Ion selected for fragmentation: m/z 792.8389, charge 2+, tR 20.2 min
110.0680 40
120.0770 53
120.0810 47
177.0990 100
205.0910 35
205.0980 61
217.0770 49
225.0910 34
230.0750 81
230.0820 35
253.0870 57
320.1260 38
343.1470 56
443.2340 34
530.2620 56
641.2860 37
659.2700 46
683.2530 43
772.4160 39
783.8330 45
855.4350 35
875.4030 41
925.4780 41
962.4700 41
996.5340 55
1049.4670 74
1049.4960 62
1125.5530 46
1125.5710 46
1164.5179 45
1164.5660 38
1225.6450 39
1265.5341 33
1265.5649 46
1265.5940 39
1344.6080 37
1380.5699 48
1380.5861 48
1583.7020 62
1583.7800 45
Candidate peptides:
- GFDTDSSCLESHSSL [confident, 99%]
Mods: none | Chemical formula: C64H97N17O28S | Calculated monoisotopic mass: 1583.6410 Da | Precursor error: +14.1 ppm | Explained intensity: 34% | Backbone bonds with an ion: 7 of 14 | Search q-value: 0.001 | From protein: Interferon gamma receptor 1 (IFNGR1, P15260) | Species: Homo sapiens | Neutral mass: 1583.663 Da | Stretches of unproven order: G1-F2, C8-E10, H12-L15
Peak labels: a(2) at 177.0990, y(10) at 1049.4670, b(2) at 205.0980, y(5) at 530.2620, y(13) at 1380.5699, imm(F) at 120.0810, y(11) at 1164.5179, precursor-H2O++ at 783.8330, y(8) at 875.4030, b(3) at 320.1260, y(6)-H2O at 641.2860, y(4) at 443.2340, y(12) at 1265.5341

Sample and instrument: The sample was taken from Homo sapiens. HLA-DQ-bound peptides were purified with an HLA-DQ-specific antibody from 16 HLA-homozygous B lymphoblastoid cell lines covering 14 frequent HLA-DQ molecules. The data were used to train and evaluate a peptide presentation predictor and to test whether trans-only HLA-DQ alpha/beta variants contribute to the HLA-DQ immunopeptidome. Each cell line's eluate was fractionated by reversed-phase HPLC, and each fraction was run separately. Sample details: run type: fraction series; strain: IHW09075; material: HLA-homozygous B lymphoblastoid cells; medium: RPMI with 15% fetal bovine serum and sodium pyruvate; extract: HLA-DQ-bound peptides (SPVL3 antibody affinity eluate); fraction: RP-HPLC fraction 20. Data were acquired on peptides that had not been treated with a protease. Instrument used: TripleTOF 5600.